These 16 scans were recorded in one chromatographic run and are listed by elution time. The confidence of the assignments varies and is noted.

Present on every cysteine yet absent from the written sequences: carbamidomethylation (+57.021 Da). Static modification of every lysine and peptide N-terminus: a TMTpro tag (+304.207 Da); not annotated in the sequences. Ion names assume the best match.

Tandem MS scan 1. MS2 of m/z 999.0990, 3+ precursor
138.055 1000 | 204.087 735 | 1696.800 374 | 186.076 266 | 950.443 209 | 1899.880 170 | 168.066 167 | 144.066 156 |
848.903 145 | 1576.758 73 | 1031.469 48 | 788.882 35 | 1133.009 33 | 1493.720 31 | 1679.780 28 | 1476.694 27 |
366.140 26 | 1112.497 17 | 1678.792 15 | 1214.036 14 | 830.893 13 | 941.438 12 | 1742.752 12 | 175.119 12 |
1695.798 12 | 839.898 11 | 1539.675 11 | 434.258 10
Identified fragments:
138.06	oxonium HexNAc fragment
204.09	oxonium HexNAc
1696.80	Y1
186.08	oxonium HexNAc-H2O
950.44	b_5-H2O
1899.88	Y2
168.07	oxonium HexNAc-2H2O
144.07	oxonium HexNAc fragment
848.90	Y1^2
1031.47	Y3^2
1493.72	Y0
366.14	oxonium HexHexNAc
1112.50	Y4^2
175.12	y_1
434.26	b_1
Sequence: EEQYN[Glycan:HexNAc5Hex3]STYR
Reliability: 90%
Alternatives: none found

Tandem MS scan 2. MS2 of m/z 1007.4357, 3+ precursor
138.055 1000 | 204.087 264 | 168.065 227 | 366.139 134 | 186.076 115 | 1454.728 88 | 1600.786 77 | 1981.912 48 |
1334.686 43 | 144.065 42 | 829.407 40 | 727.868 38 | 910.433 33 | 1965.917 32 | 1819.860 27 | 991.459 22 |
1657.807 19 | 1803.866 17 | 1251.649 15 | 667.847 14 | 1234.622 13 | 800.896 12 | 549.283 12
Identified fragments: no assignments
Sequence: none found

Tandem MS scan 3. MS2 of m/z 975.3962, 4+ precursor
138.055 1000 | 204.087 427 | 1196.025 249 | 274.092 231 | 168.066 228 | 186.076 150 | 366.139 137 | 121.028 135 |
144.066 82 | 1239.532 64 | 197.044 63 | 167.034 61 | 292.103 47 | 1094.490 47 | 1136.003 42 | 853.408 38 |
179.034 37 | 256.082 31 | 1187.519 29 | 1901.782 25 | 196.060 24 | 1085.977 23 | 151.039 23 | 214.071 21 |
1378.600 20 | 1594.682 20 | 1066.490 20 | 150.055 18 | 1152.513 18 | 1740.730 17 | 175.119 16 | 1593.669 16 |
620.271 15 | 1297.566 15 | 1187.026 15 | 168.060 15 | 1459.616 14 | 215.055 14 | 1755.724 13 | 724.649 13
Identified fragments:
138.06	oxonium HexNAc fragment
204.09	oxonium HexNAc
1196.03	Y1^2
274.09	oxonium NeuAc-H2O
168.07	oxonium HexNAc-2H2O
186.08	oxonium HexNAc-H2O
366.14	oxonium HexHexNAc
144.07	oxonium HexNAc fragment
1239.53	y_10
292.10	oxonium NeuAc
1094.49	Y0^2
853.41	y_7
1378.60	Y3^2
175.12	y_1
620.27	y_10^2
1297.57	Y2^2
1459.62	Y4^2
Sequence: GPN[Glycan:HexNAc3Hex5NeuAc1]CSEPECPGNCHLR
Reliability: 90%
Alternatives: none found

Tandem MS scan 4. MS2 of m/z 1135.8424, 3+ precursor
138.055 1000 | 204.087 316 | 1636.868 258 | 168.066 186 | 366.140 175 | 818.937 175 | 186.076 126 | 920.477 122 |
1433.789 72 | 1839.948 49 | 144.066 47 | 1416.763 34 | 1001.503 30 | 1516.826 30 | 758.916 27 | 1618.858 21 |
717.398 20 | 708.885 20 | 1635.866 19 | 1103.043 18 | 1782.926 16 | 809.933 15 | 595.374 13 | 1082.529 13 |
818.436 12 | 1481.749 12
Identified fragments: no assignments
Sequence: none found

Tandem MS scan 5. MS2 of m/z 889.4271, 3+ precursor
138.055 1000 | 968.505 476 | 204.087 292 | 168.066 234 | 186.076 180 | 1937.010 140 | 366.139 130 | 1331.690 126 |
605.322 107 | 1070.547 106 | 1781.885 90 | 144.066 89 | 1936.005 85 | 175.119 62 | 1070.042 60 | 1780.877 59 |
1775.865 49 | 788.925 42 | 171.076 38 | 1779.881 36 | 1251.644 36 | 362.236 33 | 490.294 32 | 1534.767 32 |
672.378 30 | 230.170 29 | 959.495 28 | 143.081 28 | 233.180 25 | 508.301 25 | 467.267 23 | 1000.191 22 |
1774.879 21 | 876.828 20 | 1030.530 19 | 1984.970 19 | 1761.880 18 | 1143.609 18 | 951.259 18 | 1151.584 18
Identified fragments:
138.06	oxonium HexNAc fragment
968.51	Y0^2
204.09	oxonium HexNAc
168.07	oxonium HexNAc-2H2O
186.08	oxonium HexNAc-H2O
1937.01	Y0 13C
366.14	oxonium HexHexNAc
1331.69	y_13
605.32	b_3
1070.55	Y1^2 13C
144.07	oxonium HexNAc fragment
1936.01	Y0
175.12	y_1
1070.04	Y1^2
362.24	b_1
490.29	b_2
672.38	y_6
959.50	y_9
143.08	int. AA
1030.53	y_10
1761.88	b_15
1143.61	y_11
Sequence: GQDSTIAASEQQVAAR and O-linked sugar of composition HexNAc2Hex2 (+730.264 Da), position not fixed by the fragments
Reliability: 90%
Alternatives: none found

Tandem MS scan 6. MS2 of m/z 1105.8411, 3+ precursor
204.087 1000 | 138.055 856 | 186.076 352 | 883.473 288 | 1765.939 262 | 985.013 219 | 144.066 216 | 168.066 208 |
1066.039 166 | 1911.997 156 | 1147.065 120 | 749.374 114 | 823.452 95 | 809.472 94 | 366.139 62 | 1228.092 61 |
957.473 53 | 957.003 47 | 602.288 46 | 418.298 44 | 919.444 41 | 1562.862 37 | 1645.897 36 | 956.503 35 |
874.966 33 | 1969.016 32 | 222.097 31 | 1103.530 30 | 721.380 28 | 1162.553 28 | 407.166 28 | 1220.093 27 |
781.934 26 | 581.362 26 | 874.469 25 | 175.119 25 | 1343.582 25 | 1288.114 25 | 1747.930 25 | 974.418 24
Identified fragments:
204.09	oxonium HexNAc
138.06	oxonium HexNAc fragment
186.08	oxonium HexNAc-H2O
883.47	Y1^2
1765.94	Y1
985.01	Y2^2
144.07	oxonium HexNAc fragment
168.07	oxonium HexNAc-2H2O
1066.04	Y3^2
1912.00	Y1+Fuc
1147.07	Y4^2
809.47	b_4
366.14	oxonium HexHexNAc
1228.09	Y5^2
957.00	Y1+Fuc^2 13C
418.30	b_1
1562.86	Y0
956.50	Y1+Fuc^2
1969.02	Y2
781.93	Y0^2
581.36	b_2
175.12	y_1
Sequence: LYLDHNNLTR carrying about 1753 Da of N-glycan of unsettled composition
Reliability: 90%
Alternatives: none found

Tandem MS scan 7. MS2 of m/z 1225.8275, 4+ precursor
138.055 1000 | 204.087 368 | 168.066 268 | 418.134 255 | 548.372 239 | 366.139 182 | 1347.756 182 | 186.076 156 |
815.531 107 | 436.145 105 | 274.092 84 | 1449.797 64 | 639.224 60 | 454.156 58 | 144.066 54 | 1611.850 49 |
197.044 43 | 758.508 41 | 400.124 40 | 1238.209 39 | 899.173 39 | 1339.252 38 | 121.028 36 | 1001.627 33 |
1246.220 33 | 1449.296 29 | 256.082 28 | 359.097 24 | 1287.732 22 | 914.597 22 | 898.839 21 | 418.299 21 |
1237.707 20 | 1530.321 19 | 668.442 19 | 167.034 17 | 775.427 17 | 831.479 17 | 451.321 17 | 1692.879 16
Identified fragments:
138.06	oxonium HexNAc fragment
204.09	oxonium HexNAc
168.07	oxonium HexNAc-2H2O
548.37	y_2
366.14	oxonium HexHexNAc
1347.76	Y1^2
186.08	oxonium HexNAc-H2O
815.53	y_5
274.09	oxonium NeuAc-H2O
1449.80	Y2^2 13C
144.07	oxonium HexNAc fragment
758.51	y_4
899.17	Y1^3 13C
1001.63	y_7
1246.22	Y0^2
1449.30	Y2^2
914.60	y_6
898.84	Y1^3
418.30	b_1
1530.32	Y3^2
668.44	b_3
451.32	y_1
Sequence: LHINHNNLTESVGPLPK carrying about 2409 Da of N-glycan of unsettled composition
Reliability: 90%
Alternatives: none found

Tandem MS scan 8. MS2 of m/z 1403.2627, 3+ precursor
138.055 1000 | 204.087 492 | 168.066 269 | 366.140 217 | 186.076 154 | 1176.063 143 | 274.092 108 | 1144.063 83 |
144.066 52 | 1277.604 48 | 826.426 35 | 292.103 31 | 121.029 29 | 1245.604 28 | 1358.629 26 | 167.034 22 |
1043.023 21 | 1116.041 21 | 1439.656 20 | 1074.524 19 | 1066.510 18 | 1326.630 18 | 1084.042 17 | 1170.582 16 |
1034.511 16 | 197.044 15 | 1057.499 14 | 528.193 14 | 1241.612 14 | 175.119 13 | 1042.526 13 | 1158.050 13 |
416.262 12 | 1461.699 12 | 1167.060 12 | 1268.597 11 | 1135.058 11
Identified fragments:
138.06	oxonium HexNAc fragment
204.09	oxonium HexNAc
168.07	oxonium HexNAc-2H2O
366.14	oxonium HexHexNAc
186.08	oxonium HexNAc-H2O
1176.06	Y1^2
274.09	oxonium NeuAc-H2O
144.07	oxonium HexNAc fragment
1277.60	Y2^2
826.43	b_5
292.10	oxonium NeuAc
1358.63	Y3^2
1439.66	Y4^2
1074.52	y_9-NH3
1170.58	b_8
1057.50	b_7
528.19	oxonium Hex2HexNAc
1241.61	b_9
175.12	y_1
416.26	y_3
Sequence: GTFTDCALANM[Oxidation]TEQIR carrying about 2060 Da of N-glycan of unsettled composition
Reliability: 90%
Alternatives: none found

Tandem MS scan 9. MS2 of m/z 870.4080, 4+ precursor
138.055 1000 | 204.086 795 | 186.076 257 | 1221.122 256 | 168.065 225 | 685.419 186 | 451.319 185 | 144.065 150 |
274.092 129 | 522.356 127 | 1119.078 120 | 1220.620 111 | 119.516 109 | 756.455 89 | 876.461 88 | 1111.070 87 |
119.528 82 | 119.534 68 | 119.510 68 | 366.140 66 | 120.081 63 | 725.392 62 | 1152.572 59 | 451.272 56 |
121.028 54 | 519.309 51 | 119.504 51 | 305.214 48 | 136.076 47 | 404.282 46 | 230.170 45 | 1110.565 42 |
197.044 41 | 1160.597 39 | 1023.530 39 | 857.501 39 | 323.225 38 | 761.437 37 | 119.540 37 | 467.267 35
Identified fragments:
138.06	oxonium HexNAc fragment
204.09	oxonium HexNAc
186.08	oxonium HexNAc-H2O
1221.12	Y1^2 13C
168.07	oxonium HexNAc-2H2O
685.42	y_3
451.32	y_1
144.07	oxonium HexNAc fragment
522.36	y_2
1119.08	Y0^2
1220.62	Y1^2
756.46	y_4
876.46	b_5
366.14	oxonium HexHexNAc
120.08	imm(F)
1152.57	b_7
519.31	b_2
305.21	tag ion
136.08	imm(Y)
404.28	b_1
1023.53	b_6
857.50	y_5
761.44	b_4
Sequence: VDLEDFENNTAYAK carrying about 1241 Da of N-glycan of unsettled composition
Reliability: 90%
Alternatives: none found

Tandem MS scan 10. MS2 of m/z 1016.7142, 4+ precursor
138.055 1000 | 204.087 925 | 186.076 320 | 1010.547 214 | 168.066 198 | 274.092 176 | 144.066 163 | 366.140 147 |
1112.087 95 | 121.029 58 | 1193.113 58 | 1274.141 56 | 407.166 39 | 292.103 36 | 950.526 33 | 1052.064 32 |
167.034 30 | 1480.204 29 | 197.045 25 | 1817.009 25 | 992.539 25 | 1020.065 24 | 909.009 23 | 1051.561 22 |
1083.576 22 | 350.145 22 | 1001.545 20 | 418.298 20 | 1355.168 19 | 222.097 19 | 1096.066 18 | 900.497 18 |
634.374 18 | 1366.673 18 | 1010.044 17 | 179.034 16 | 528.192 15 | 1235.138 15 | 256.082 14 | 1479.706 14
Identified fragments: no assignments
Sequence: no confident match

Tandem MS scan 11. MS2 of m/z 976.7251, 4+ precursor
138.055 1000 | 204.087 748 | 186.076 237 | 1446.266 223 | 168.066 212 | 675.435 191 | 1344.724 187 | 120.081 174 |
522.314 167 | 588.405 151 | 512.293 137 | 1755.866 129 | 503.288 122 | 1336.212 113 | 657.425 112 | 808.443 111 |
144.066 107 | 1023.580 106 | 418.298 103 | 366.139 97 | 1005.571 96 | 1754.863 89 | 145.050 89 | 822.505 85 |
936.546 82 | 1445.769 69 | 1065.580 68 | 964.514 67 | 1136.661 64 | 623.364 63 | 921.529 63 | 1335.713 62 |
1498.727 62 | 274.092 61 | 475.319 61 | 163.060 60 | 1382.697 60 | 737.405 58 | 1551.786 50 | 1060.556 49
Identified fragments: no assignments
Sequence: unassigned

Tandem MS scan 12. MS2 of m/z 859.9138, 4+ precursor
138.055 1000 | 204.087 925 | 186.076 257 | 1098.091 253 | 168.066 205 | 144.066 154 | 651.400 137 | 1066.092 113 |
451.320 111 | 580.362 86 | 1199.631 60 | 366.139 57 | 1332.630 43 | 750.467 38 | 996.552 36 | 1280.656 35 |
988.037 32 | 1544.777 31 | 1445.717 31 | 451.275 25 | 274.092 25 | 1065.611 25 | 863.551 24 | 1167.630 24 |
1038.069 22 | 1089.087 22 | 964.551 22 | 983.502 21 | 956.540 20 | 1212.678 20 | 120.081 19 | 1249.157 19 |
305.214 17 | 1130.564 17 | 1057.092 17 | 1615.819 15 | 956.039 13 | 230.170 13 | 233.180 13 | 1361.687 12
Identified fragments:
138.06	oxonium HexNAc fragment
204.09	oxonium HexNAc
186.08	oxonium HexNAc-H2O
1098.09	Y1^2
168.07	oxonium HexNAc-2H2O
144.07	oxonium HexNAc fragment
651.40	y_3
451.32	y_1
580.36	y_2
1199.63	Y2^2
366.14	oxonium HexHexNAc
750.47	y_4
996.55	Y0^2
1280.66	Y3^2
1065.61	y_7
863.55	y_5
1212.68	y_8
120.08	imm(F)
305.21	tag ion
1361.69	Y4^2
Sequence: NM[Oxidation]TLFSDLVAEK plus an N-glycan near 1445 Da; its composition is open
Reliability: 90%
Alternatives: none found

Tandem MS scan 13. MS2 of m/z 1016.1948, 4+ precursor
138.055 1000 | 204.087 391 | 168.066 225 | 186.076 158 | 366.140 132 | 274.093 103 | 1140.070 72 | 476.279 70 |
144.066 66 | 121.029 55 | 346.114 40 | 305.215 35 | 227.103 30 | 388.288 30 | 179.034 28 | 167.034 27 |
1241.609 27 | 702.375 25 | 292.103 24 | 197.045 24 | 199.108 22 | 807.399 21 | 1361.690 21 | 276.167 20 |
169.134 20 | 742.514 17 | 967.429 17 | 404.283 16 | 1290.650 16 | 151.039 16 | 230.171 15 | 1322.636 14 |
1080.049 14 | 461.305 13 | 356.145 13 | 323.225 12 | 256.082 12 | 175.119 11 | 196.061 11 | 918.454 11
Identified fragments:
138.06	oxonium HexNAc fragment
204.09	oxonium HexNAc
168.07	oxonium HexNAc-2H2O
186.08	oxonium HexNAc-H2O
366.14	oxonium HexHexNAc
274.09	oxonium NeuAc-H2O
1140.07	Y1^2
144.07	oxonium HexNAc fragment
305.22	tag ion
1241.61	Y2^2
292.10	oxonium NeuAc
807.40	b_4
1361.69	b_9
276.17	y_2
967.43	b_5
404.28	b_1
1290.65	b_8
1322.64	Y3^2
175.12	y_1
Sequence: VCQDCPLLAPLNDTR plus an N-glycan near 1986 Da; its composition is open
Reliability: 90%
Alternatives: none found

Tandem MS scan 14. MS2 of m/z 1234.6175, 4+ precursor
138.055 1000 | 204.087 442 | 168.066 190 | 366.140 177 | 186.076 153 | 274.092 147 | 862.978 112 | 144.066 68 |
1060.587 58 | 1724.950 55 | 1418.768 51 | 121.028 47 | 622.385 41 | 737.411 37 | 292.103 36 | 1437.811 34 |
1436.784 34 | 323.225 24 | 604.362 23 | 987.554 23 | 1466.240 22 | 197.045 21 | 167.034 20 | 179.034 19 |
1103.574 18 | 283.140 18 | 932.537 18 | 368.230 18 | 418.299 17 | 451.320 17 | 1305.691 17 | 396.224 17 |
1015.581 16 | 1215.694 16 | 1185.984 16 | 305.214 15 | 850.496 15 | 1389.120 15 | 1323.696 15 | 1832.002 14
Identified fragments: no assignments
Sequence: no reliable match

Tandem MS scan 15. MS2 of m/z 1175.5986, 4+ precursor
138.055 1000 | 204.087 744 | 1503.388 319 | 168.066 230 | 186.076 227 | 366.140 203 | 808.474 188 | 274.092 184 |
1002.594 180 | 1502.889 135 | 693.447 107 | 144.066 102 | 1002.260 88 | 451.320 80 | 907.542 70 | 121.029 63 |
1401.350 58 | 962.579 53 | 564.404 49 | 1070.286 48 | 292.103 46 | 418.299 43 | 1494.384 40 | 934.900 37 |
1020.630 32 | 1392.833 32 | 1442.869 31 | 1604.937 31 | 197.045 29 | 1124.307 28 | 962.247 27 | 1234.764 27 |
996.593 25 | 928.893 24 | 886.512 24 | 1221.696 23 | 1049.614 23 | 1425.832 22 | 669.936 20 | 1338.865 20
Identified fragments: no assignments
Sequence: no peptide assigned

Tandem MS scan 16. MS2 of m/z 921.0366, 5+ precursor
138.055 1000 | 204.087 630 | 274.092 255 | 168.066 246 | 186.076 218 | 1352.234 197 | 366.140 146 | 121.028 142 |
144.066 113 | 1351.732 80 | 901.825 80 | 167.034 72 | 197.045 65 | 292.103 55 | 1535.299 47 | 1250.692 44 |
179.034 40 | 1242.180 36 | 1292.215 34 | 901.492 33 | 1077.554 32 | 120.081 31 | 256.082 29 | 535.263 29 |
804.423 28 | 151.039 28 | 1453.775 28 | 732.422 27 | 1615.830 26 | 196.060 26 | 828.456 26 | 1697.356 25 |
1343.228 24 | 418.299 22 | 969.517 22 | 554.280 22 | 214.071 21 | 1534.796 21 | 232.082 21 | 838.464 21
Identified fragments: no assignments
Sequence: no reliable match

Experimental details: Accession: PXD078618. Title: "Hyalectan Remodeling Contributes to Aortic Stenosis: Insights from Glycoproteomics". organism=Homo sapiens. Recorded for this sample: material: aortic valve leaflet; extract: guanidine HCl extract, glycopeptide enriched (HILIC-Z); multiplexed groups: control valve, noncalcified and calcified regions of diseased valve, pooled reference. Protein cleavage by trypsin. Measured on Orbitrap Ascend (HCD).